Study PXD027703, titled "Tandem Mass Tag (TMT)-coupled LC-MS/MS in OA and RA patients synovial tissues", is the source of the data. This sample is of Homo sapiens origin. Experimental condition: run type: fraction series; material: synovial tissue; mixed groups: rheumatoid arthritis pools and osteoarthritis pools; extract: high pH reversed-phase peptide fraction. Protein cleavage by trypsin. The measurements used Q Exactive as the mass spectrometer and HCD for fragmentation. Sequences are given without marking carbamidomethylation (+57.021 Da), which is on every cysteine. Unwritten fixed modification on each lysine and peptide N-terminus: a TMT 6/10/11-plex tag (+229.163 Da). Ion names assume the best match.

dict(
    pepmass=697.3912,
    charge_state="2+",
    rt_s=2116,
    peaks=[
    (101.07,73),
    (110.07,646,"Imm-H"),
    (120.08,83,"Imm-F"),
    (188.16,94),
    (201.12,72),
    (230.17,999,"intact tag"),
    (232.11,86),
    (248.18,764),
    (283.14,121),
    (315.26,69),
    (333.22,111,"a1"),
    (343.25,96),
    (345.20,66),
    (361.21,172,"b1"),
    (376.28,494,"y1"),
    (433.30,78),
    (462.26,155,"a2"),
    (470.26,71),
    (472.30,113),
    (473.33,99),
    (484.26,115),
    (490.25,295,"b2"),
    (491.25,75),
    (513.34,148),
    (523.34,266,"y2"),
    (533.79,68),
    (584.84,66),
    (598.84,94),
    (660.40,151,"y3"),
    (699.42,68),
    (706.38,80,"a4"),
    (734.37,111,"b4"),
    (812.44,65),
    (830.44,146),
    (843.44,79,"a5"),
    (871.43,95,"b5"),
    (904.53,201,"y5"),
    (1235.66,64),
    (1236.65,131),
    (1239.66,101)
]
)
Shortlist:
1. MEPFHFK - 99%
PTMs: only the fixed ones
Calculated mass: 1392.7630 Da
Matched intensity: 57%
Cleavages seen: 5 of 6
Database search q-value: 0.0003
Protein: Plasma protease C1 inhibitor (SERPING1, P05155)
Location: 310-316
Order taken from the database: P3-F4